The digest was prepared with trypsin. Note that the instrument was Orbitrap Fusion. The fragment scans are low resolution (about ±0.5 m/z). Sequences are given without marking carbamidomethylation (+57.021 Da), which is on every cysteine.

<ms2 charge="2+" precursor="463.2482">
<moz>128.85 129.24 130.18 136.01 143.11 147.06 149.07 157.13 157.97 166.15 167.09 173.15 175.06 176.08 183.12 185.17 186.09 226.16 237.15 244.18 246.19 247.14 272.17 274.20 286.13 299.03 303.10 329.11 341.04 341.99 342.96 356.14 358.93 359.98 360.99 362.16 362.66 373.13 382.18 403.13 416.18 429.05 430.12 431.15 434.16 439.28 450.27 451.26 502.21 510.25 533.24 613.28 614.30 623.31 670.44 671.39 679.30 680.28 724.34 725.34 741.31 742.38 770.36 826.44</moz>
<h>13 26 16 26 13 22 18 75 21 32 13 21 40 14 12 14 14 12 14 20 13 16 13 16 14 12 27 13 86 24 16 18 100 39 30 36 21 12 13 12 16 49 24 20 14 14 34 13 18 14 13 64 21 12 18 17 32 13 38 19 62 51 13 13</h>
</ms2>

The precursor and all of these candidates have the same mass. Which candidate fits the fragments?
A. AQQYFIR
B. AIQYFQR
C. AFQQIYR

The answer is B, AIQYFQR.

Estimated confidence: 98%
Identified fragments:
136.01: Imm-Y
157.13: a2
175.06: y1
185.17: b2
286.13: y2-17
303.10: y2
450.27: y3
451.26: y3 M+1
613.28: y4
614.30: y4 M+1
623.31: b5
741.31: y5